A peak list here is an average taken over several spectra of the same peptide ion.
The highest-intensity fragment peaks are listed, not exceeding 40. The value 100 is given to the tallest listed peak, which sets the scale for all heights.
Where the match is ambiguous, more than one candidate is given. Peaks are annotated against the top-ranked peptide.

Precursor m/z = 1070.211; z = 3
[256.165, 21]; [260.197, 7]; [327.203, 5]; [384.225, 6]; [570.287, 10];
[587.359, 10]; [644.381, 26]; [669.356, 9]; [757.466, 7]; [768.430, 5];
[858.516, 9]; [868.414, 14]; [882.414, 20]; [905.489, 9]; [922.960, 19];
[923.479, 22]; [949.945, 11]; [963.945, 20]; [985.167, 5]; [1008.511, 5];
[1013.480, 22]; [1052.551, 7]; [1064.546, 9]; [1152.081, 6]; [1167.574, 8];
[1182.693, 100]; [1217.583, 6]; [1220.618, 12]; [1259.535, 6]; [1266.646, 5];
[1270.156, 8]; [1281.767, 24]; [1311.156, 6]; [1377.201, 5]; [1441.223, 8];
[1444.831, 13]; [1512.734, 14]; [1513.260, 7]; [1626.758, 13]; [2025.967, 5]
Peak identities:
ion	m/z
y2	260.197
y5	587.359
y6	644.381
y7	757.466
y8	858.516
y11	1182.693
y12	1281.767
y13	1444.831
y27(3+)	985.167
b3	256.165
b4	327.203
b5	384.225
b7	570.287
b8	669.356
b9	768.430
b10	905.489
b11	1052.551
b12	1167.574
b13	1266.646
b15	1512.734
y23-H2O(2+)	1311.156
b23-H2O(2+)	1217.583
prec-NH3(3+)	1064.546
ID: ALAAGADVVHFDVMDN[+0.9840]HYVPNLTIGPMVLK
Posterior probability: 75%
Alternatives: ALAAGADVVHFDVMDNHYVPN[+0.9840]LTIGPMVLK (25%)
The peaks do not settle the modification site.
Source protein: Ribulose-phosphate 3-epimerase (rpe, P0AG07)
Organism: Escherichia coli

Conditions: The sample derives from Escherichia coli. Fragmentation type: HCD.